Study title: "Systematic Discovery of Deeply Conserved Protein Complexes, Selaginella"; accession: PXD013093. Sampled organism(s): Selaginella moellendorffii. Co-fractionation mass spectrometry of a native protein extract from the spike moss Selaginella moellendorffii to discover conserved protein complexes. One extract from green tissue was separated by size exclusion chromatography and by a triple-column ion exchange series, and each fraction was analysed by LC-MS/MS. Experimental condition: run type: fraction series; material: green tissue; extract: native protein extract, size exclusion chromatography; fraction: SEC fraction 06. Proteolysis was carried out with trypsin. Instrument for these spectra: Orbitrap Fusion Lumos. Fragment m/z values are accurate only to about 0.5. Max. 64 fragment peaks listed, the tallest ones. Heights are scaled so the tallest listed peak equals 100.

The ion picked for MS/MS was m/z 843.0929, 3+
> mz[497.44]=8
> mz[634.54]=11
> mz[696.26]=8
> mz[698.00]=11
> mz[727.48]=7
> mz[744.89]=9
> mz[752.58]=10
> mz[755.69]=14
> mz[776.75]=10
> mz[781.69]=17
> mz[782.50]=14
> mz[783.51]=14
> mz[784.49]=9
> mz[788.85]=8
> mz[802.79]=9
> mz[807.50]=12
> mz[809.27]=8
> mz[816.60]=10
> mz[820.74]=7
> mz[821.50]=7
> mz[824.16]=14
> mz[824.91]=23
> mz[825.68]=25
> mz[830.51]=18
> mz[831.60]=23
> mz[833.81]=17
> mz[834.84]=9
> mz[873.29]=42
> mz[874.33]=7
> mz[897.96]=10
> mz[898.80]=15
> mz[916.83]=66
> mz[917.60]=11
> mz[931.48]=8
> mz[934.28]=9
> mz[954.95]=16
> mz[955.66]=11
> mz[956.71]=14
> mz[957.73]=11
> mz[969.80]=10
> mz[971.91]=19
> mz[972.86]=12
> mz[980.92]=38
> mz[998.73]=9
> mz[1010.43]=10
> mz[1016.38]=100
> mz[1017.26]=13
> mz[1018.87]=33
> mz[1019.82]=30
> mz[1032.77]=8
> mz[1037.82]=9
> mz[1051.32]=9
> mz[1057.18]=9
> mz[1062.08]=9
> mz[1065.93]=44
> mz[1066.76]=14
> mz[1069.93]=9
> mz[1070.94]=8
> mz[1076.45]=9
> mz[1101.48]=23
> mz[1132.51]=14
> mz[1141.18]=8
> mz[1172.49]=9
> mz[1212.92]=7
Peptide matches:
1) AIAAAVAQSPEFQAFAEDIFM[Oxidation]KR 90%
Calculated monoisotopic mass: 2526.2577 Da
Share of listed intensity explained: 35%
Bond coverage: 8 of 22
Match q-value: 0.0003
Measured neutral mass: 2526.257 Da
Order taken from the database: A1-I2, P10-E17, D18-R23
Assignments:
> mz[497.44]=8 (b6)
> mz[634.54]=11 (?)
> mz[696.26]=8 (?)
> mz[698.00]=11 (?)
> mz[727.48]=7 (?)
> mz[744.89]=9 (?)
> mz[752.58]=10 (?)
> mz[755.69]=14 (?)
> mz[776.75]=10 (?)
> mz[781.69]=17 (?)
> mz[782.50]=14 (?)
> mz[783.51]=14 (?)
> mz[784.49]=9 (?)
> mz[788.85]=8 (?)
> mz[802.79]=9 (?)
> mz[807.50]=12 (?)
> mz[809.27]=8 (?)
> mz[816.60]=10 (?)
> mz[820.74]=7 (?)
> mz[821.50]=7 (?)
> mz[824.16]=14 (?)
> mz[824.91]=23 (?)
> mz[825.68]=25 (y6)
> mz[830.51]=18 (?)
> mz[831.60]=23 (?)
> mz[833.81]=17 (?)
> mz[834.84]=9 (?)
> mz[873.29]=42 (y14++)
> mz[874.33]=7 (?)
> mz[897.96]=10 (?)
> mz[898.80]=15 (?)
> mz[916.83]=66 (y15++)
> mz[917.60]=11 (?)
> mz[931.48]=8 (?)
> mz[934.28]=9 (?)
> mz[954.95]=16 (?)
> mz[955.66]=11 (?)
> mz[956.71]=14 (?)
> mz[957.73]=11 (?)
> mz[969.80]=10 (?)
> mz[971.91]=19 (?)
> mz[972.86]=12 (?)
> mz[980.92]=38 (y16++)
> mz[998.73]=9 (?)
> mz[1010.43]=10 (?)
> mz[1016.38]=100 (y17++)
> mz[1017.26]=13 (?)
> mz[1018.87]=33 (?)
> mz[1019.82]=30 (?)
> mz[1032.77]=8 (?)
> mz[1037.82]=9 (?)
> mz[1051.32]=9 (?)
> mz[1057.18]=9 (?)
> mz[1062.08]=9 (?)
> mz[1065.93]=44 (y18++)
> mz[1066.76]=14 (?)
> mz[1069.93]=9 (?)
> mz[1070.94]=8 (?)
> mz[1076.45]=9 (?)
> mz[1101.48]=23 (y19++)
> mz[1132.51]=14 (?)
> mz[1141.18]=8 (?)
> mz[1172.49]=9 (y21++)
> mz[1212.92]=7 (?)